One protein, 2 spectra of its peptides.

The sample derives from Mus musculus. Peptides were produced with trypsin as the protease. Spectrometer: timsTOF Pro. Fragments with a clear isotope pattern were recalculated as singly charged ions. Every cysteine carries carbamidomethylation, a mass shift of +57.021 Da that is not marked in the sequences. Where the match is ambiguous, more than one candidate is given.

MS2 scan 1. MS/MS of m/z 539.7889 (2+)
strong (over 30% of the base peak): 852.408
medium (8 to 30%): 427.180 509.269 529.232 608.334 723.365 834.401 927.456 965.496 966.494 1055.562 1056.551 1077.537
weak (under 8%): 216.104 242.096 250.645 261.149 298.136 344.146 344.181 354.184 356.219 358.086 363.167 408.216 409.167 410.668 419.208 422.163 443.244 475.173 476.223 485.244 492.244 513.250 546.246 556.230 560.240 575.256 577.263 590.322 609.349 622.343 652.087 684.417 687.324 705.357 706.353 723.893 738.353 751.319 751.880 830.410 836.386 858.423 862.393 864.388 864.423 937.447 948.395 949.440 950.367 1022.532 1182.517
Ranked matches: {"LLEDVTFNK": "99%"}
Marked peaks: 344.146: int. EDV | 356.219: b(3) | 363.167: int. TFN | 408.216: y(3) | 492.244: y(4)-NH3 | 509.269: y(4) | 590.322: y(5)-H2O | 608.334: y(5) | 705.357: y(6)-H2O | 706.353: y(6)-NH3 | 723.365: y(6) | 834.401: y(7)-H2O | 852.408: y(7) | 965.496: y(8) | 966.494: y(8) isotope

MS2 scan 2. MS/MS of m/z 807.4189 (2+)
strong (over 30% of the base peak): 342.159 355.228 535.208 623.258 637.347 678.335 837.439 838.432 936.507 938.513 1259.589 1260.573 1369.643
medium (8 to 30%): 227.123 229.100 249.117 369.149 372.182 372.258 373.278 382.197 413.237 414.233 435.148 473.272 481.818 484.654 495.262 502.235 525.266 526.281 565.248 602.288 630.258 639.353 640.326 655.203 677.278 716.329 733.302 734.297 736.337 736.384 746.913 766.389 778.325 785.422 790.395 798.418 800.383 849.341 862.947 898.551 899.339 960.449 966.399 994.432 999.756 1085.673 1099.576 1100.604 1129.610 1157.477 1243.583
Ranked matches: {"ILQCYVAELEFTK": "99%"}
Marked peaks: 355.228: b(3) | 413.237: int. VAEL | 637.347: y(5) | 678.335: b(5) | 766.389: y(6) | 798.418: prec-H2O++ | 837.439: y(7) | 936.507: y(8) | 960.449: b(8)-NH3 | 1099.576: y(9) | 1259.589: y(10) | 1369.643: y(11)-H2O

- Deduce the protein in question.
  Dynein axonemal heavy chain 8 (Dnah8, Q91XQ0).